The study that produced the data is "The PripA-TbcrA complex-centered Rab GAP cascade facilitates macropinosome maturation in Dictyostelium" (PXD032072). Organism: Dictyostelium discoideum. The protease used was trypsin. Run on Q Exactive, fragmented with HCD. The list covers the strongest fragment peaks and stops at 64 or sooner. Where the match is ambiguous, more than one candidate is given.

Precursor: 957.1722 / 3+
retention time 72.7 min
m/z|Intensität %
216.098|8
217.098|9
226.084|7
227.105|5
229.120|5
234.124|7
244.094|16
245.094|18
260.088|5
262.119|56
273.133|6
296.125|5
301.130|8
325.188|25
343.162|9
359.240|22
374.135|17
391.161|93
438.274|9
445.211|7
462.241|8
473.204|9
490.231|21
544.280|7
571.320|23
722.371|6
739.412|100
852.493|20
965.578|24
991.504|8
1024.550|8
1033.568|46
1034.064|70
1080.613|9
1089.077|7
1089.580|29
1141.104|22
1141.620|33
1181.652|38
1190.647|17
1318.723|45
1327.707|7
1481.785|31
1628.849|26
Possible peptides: {"FNEVVSQPINLFYHTDLLPAPDIAR": "very strong, 99%"}
Precursor mass error: +4.8 ppm; Cleavages seen: 15 of 24; Species: Dictyostelium discoideum; Observed mass: 2868.495 Da
Ion assignments: {"y7": 739.412, "b3": 391.161, "y18²⁺+i": 1034.064, "b2": 262.119, "y18²⁺": 1033.568, "y12": 1318.723, "y11": 1181.652, "y13": 1481.785, "y14": 1628.849, "internal-PIN": 325.188, "y9": 965.578, "y5": 571.320, "y3": 359.240, "y20²⁺": 1141.104, "b4": 490.231, "y8": 852.493, "b2-NH3": 245.094, "b3-NH3": 374.135, "y21²⁺": 1190.647, "internal-NE": 244.094, "internal-NEV": 343.162, "y10": 1080.613, "b4-NH3": 473.204, "internal-PINL": 438.274, "internal-SQ": 216.098, "internal-YH": 301.130, "y18-H2O²⁺": 1024.550, "y19-NH3²⁺": 1089.077, "a2": 234.124, "internal-NE-H2O": 226.084, "y4-NH3²⁺": 229.120}